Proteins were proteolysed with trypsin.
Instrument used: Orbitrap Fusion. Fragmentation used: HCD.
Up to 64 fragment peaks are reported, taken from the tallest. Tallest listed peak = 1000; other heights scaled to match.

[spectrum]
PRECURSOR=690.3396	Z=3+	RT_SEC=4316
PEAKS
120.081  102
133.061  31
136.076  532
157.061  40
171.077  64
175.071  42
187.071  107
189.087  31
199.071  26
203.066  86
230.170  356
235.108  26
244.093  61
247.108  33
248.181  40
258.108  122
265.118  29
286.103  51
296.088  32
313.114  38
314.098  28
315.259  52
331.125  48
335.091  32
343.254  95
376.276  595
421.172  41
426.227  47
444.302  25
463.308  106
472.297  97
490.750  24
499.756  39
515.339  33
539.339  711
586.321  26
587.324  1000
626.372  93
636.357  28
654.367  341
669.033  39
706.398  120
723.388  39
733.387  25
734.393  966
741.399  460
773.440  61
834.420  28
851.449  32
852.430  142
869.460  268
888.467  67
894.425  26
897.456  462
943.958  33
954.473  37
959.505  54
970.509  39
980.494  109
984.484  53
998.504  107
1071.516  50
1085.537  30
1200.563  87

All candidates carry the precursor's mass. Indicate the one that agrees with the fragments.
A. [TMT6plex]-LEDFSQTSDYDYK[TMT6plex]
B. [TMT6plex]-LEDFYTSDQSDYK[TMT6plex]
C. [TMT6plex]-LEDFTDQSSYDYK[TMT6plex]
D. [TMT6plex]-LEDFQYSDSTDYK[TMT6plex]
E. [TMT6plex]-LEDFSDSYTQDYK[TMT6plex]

Option B. b and y ion matches: 7 for A, 15 for B, 7 for C, 7 for D and 7 for E.

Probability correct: 0.99
Annotated peaks:
  587.32 b3
  734.39 b4
  539.34 y2
  376.28 y1
  136.08 imm. Y
  897.46 b5
  741.40 y4
  230.17 cleaved tag
  654.37 y3
  869.46 y5
  852.43 y5-NH3
  706.40 a4
  980.49 b6-H2O
  998.50 b6
  120.08 imm. F
  472.30 b2
  343.25 b1
  1200.56 b8
  203.07 internal SD
  171.08 internal TS-H2O
  244.09 internal DQ
  984.48 y6
  315.26 a1
  1071.52 y7
  331.13 internal SDQ
  426.23 y5-H2O++
  175.07 internal SD-CO
  970.51 a6
  723.39 y4-H2O
  313.11 internal SDQ-H2O
  247.11 internal YT-H2O
  851.45 y5-H2O
  189.09 internal TS
  1085.54 b7
  265.12 internal YT
  636.36 y3-H2O
  444.30 a2